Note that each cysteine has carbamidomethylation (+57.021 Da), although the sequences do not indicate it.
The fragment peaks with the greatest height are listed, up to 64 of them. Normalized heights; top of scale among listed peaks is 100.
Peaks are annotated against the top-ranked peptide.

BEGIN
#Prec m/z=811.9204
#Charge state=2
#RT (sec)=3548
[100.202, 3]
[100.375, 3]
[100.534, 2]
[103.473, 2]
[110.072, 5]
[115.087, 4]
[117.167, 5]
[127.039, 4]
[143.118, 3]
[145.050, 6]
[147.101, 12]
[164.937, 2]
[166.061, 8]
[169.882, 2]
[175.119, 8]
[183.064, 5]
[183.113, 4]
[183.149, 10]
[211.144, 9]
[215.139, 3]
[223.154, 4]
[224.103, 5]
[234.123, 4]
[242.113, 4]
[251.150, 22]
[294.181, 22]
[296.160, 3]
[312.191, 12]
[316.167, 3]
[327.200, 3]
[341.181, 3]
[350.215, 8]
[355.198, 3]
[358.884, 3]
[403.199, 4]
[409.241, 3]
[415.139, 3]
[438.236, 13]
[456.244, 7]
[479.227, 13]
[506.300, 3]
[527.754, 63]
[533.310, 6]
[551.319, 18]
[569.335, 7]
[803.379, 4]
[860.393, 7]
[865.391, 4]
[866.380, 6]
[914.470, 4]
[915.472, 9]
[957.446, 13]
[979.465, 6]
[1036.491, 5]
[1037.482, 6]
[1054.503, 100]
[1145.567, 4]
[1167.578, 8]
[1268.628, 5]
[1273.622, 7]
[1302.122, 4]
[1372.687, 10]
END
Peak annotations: y1 +R at 175.119, y11 at 803.379, y12 +G at 860.393, y13 +P at 957.446, y13++ at 479.227, y14 +P at 1054.503, y14++ at 527.754, y15 +L at 1167.578, y16 +T at 1268.628, b3 +GSP at 242.113, b4 +L at 355.198, b5 +T at 456.244, b6 +L at 569.335, y14-H2O at 1036.491, y14-NH3 at 1037.482, b3-H2O at 224.103, b5-H2O at 438.236, b6-H2O at 551.319, a4 at 327.200, int(PL-CO) at 183.149, int(PL) at 211.144, int(LT) at 215.139, int(PLT-H2O) at 294.181, int(PLT) at 312.191, int(TLPP) at 409.241
First choice: GSPLTLPPGGGGGGGSAAGR
Confidence: probable
Next best: none in contention
PTMs: none
Elemental formula: C67H111N23O24
Precursor error: +5.6 ppm
Share of listed intensity explained: 65%
Bonds covered: 8 of 19
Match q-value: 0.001

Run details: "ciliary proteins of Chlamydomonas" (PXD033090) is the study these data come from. The sample originates from Chlamydomonas reinhardtii. Conditions of this sample: strain: 21gr (CC-1690, mt+); genotype: wild type; material: cilia. Protease used: trypsin. Measured on Q Exactive HF (HCD).